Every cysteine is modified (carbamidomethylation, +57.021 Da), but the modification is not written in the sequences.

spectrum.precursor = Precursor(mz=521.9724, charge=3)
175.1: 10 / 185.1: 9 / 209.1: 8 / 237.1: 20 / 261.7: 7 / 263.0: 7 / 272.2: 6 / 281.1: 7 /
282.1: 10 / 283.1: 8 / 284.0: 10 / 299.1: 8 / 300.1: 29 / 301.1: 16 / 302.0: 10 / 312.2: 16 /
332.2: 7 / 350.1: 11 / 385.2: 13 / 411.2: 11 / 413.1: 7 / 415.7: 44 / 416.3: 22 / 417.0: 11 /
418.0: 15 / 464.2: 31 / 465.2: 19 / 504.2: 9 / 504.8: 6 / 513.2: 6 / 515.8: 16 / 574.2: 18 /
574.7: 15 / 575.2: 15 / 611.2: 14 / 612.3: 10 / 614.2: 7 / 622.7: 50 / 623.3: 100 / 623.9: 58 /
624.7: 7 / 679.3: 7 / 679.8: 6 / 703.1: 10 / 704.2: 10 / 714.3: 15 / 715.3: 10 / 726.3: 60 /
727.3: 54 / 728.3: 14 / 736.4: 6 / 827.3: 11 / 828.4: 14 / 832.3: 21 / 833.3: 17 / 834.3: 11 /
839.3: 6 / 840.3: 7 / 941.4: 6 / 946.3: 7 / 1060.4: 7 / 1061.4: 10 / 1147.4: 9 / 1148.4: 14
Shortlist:
- RLALVALGEHSELR (confidence 0.40)
- RLDLSELLTHIPR isolated at M+1 (confidence 0.20)
- something else (confidence 0.40)
The evidence is split between these peptides.
Observed mass: 1562.895 Da
Annotation for the leading candidate: 623.3 (y5-H2O); 464.2 (b13+++); 574.2 (b11++); 417.0 (y3); 827.3 (y7); 175.1 (y1); 504.2 (y4); 209.1 (y3++); 1060.4 (b10)

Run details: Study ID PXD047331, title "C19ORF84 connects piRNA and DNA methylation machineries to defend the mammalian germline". Sample source (organism): Mus musculus. The proteins were cleaved with trypsin. Peptides were fragmented with HCD and the spectra were recorded on Orbitrap Fusion Lumos. Expect fragment mass errors of up to 0.5 m/z.